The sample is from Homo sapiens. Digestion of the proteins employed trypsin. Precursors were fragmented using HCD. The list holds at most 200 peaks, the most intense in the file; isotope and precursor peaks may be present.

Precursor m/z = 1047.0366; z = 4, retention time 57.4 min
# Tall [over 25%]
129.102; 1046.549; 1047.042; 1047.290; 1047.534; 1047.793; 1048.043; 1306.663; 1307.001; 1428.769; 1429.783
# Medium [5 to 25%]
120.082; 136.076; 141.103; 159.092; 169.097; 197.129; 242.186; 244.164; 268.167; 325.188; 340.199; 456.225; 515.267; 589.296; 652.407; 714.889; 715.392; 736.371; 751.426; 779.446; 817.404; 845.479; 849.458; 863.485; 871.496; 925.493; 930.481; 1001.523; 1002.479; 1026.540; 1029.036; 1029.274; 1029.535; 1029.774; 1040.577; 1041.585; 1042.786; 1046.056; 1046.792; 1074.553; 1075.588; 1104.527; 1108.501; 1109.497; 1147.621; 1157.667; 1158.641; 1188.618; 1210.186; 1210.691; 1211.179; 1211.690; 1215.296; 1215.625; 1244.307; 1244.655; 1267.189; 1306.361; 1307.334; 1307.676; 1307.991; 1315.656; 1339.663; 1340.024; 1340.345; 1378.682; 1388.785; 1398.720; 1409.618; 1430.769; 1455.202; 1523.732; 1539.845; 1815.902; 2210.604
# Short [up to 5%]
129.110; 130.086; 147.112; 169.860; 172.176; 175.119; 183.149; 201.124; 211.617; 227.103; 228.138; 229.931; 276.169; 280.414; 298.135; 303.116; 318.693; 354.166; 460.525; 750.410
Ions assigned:
- 147.112: y1 +K
- 244.164: y2 +P
- 1157.667: y10
- 1428.769: y13 +PSS
- 714.889: y13 2+
- 1040.577: y19 2+
- 1210.186: y22 2+ +PNK
- 1267.189: y23 2+ +N
- 169.097: b2 +AP
- 268.167: b3 +V
- 325.188: b4 +G
- 456.225: b5 +M
- 1108.501: b11
- 1409.618: b13 +WD
- 1378.682: b25 2+
- 129.102: y1-H2O
- 130.086: y1-NH3
- 340.199: y3-H2O
- 930.481: y8-NH3
- 1539.845: y14-NH3
- 141.103: a2
- 1046.792: precursor 4+
- 120.082: imm F
- 136.076: imm Y
- 159.092: imm W
- 715.392: y13 2+ M+1
- 1047.042: precursor 4+ M+1
- 1047.290: precursor 4+ M+2
- 1047.534: precursor 4+ M+3
- 1109.497: b11 M+1
- 1210.691: y22 2+ M+1
- 1429.783: y13 M+1
Putative IDs: {"APVGMSSDSYIWDLENPNKPELALKPSSPLVTLEFNPK via the M+1 peak": "75%", "APVGMSSDSYIWDLEN[Deamidated]PNKPELALKPSSPLVTLEFNPK": "5%", "APVGMSSDSYIWDLENPN[Deamidated]KPELALKPSSPLVTLEFNPK": "5%"}
Protein: Dynein axonemal intermediate chain 2 (DNAI2, Q9GZS0)
Precursor neutral mass: 4184.117 Da (M+1 peak)